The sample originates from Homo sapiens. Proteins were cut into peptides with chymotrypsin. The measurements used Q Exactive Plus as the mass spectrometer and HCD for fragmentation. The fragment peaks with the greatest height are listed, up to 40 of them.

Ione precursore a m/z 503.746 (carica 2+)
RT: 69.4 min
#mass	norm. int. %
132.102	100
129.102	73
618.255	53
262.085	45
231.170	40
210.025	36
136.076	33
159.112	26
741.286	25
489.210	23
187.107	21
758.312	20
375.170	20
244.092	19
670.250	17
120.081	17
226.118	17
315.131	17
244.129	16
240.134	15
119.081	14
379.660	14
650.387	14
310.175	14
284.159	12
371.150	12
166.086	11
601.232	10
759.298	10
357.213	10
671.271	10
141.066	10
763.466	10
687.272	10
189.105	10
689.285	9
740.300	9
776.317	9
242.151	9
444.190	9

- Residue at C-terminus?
  Leucine or isoleucine, symbol L/I.

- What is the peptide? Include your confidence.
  {"TC[Carbamidomethyl]LNEASVL": "near certain, 99%"}

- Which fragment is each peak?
  y1 at 132.102; internal-SV-CO at 159.112; internal-SV at 187.107; y2 at 231.170; internal-NE at 244.092; b2 at 262.085; internal-NEA at 315.131; b3 at 375.170; b4 at 489.210; b5-NH3 at 601.232; b5 at 618.255; b6 at 689.285; b7-H2O at 758.312; b7-NH3 at 759.298; b7 at 776.317